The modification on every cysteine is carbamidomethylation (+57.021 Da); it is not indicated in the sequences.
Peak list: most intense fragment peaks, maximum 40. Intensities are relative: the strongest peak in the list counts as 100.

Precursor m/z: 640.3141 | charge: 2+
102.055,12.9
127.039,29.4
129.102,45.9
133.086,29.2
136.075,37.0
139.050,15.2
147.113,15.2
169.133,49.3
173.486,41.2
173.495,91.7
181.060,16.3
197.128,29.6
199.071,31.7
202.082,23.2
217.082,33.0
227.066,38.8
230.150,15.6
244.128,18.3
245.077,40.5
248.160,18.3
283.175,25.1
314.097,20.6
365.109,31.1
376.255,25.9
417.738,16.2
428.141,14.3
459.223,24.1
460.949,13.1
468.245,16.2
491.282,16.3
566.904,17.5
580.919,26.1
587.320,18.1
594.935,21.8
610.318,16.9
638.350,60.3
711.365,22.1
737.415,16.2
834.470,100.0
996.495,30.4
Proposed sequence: EDSNPVFDKTK
Assignment confidence: confident
Elemental formula: C55H86N14O21
Mass error: +3.5 ppm
Bond coverage: 8 of 10
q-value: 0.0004
Order taken from the database: E1-D2, S3-N4
Interpreted peaks:
102.055 a1
129.102 y1-H2O
147.113 y1
217.082 a2
227.066 b2-H2O
230.150 y2-H2O
245.077 b2
248.160 y2
314.097 b3-H2O
376.255 y3
417.738 y7 2+
428.141 b4-H2O
459.223 internal PVFD
491.282 y4
587.320 internal PVFDK
638.350 y5
737.415 y6
834.470 y7

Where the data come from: Proteins were subjected to digestion with trypsin. The instrument in this experiment was Orbitrap Fusion; ions were fragmented by HCD.